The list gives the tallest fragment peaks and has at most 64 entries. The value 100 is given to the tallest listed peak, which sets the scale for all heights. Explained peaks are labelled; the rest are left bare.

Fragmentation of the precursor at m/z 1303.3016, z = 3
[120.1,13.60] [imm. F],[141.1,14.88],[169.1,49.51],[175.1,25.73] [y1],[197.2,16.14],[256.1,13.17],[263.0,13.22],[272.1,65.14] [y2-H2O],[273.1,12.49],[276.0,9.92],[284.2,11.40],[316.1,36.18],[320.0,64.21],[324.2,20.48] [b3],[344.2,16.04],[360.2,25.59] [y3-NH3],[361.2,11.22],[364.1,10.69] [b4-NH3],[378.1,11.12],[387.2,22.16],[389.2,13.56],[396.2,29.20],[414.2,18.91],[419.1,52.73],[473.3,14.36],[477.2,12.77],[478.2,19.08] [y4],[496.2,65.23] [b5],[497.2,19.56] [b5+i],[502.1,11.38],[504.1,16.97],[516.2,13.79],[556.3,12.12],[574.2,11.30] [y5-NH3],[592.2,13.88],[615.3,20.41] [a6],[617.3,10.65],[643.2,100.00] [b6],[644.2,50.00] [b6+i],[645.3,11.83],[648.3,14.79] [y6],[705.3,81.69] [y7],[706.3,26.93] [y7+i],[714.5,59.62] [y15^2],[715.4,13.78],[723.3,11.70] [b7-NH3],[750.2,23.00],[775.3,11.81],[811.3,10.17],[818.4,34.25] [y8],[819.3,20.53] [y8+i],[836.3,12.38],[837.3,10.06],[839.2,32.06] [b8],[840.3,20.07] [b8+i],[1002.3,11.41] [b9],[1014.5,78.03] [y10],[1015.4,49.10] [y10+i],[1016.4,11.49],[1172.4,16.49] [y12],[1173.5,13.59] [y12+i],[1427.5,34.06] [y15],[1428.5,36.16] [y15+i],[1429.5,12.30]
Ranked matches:
1. [-17.0265]-QIVGDM[+15.9949]PVYLTFDIDC[+57.0215]LDPAFAPGTGTPVIGGLTSDR - 90%
Modifications: cyclisation to pyroglutamate on the N-terminus, oxidation on M6 and carbamidomethylation on C16
Error: +3.4 ppm
Explained intensity: 61%
Bond coverage: 13 of 36
Neutral mass: 3906.883 Da

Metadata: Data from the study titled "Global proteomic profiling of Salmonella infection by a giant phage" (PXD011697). Organism of origin: Salmonella phage SPN3US. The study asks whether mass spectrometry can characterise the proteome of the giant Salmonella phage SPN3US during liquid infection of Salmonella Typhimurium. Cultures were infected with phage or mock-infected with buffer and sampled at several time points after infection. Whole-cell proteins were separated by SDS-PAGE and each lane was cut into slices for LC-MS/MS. The proteins had been digested by trypsin. Data were collected on Orbitrap Fusion Lumos. Low-resolution MS/MS; allow 0.5 m/z on fragment masses.